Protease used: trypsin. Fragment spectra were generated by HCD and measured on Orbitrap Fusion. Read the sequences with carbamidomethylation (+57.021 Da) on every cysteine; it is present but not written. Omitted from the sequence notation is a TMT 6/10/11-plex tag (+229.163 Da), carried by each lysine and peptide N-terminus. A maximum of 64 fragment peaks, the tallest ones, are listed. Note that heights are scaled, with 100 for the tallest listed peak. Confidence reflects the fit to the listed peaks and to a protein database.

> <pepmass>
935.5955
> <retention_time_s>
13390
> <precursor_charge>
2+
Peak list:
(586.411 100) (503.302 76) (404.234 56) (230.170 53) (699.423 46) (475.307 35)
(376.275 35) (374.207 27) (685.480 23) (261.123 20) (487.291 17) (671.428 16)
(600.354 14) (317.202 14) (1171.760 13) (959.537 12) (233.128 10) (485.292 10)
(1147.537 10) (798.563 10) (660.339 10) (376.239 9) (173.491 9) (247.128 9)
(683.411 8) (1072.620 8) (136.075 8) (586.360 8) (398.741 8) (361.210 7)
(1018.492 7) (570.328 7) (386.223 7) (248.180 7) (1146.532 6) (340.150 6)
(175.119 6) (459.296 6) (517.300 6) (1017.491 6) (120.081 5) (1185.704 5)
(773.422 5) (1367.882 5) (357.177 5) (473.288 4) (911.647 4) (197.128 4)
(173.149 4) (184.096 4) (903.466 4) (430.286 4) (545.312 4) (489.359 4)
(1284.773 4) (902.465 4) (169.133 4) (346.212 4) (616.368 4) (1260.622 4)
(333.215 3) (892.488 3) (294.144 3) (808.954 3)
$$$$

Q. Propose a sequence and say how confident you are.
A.
1. SSVPVPYIIVPLK [very high]

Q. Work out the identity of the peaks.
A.
ion	m/z
imm(Y)	136.075
int(VP-CO)	169.133
int(VP)	197.128
intact tag	230.170
int(PY-CO)	233.128
int(PY)	261.123
b1+	317.202
int(PYI)	374.207
a2+	376.239
y1+	376.275
b2-H2O+	386.223
b2+	404.234
a3+	475.307
b3-H2O+	485.292
int(PYII)	487.291
y2+	489.359
b3+	503.302
int(PVPYI)	570.328
int(PYIIV)	586.360
y3+	586.411
b4+	600.354
a5+	671.428
int(PVPYII)	683.411
y4+	685.480
b5+	699.423
y5+	798.563
y6+	911.647
b7+	959.537
b8+	1072.620
y8+	1171.760
b9+	1185.704
b10+	1284.773
y10+	1367.882

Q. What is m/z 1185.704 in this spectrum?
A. The signal at m/z 1185.704 corresponds to b9+, namely the first 9 residues (SSVPVPYII), charge 1+.

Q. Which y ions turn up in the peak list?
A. y1, y2, y3, y4, y5, y6, y8 and y10.

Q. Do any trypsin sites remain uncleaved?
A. Zero missed sites.